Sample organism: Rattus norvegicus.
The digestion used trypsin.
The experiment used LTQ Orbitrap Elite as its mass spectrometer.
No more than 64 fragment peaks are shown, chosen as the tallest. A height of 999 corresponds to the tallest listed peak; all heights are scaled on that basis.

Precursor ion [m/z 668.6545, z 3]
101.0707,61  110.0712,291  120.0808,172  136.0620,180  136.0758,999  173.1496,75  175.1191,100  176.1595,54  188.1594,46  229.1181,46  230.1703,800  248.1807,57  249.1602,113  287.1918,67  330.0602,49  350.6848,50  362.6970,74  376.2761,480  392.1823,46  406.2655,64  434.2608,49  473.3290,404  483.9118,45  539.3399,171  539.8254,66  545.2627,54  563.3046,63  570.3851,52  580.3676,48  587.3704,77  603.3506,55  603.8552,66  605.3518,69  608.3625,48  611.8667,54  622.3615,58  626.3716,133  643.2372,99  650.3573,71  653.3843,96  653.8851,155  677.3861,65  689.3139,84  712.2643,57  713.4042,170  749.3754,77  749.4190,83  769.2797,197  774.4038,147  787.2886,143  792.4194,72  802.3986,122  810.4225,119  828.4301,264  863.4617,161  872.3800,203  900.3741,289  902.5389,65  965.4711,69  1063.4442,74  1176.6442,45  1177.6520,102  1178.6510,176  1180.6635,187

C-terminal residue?
Lysine, K.

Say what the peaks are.
376.2761	y1 +K(tmt)
539.3399	y2 +Y
626.3716	y3 +S
713.4042	y4 +S
828.4301	y5 +D
643.2372	b3 +(tmt)-S(ph)MD
787.2886	b5 +SG
900.3741	b6 +I
1063.4442	b7 +Y
608.3625	y3-H2O
810.4225	y5-H2O
545.2627	b3-H3PO4
712.2643	b4-H2O
689.3139	b5-H3PO4
769.2797	b5-H2O
802.3986	b6-H3PO4
872.3800	a6
229.1181	internal LD
392.1823	internal YLD
136.0758	imm. Y
230.1703	tag ion

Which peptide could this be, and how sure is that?
(tmt)-S(ph)MDSGIYLDSSYK(tmt)
ID confidence: confident, 99%
Other candidates: none

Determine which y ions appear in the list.
y1, y2, y3, y4 and y5.

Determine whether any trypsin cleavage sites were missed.
Zero missed sites.

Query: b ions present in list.
b3, b5, b6 and b7.

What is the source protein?
Caspase-3 (Casp3, P55213), residues 26 to 38.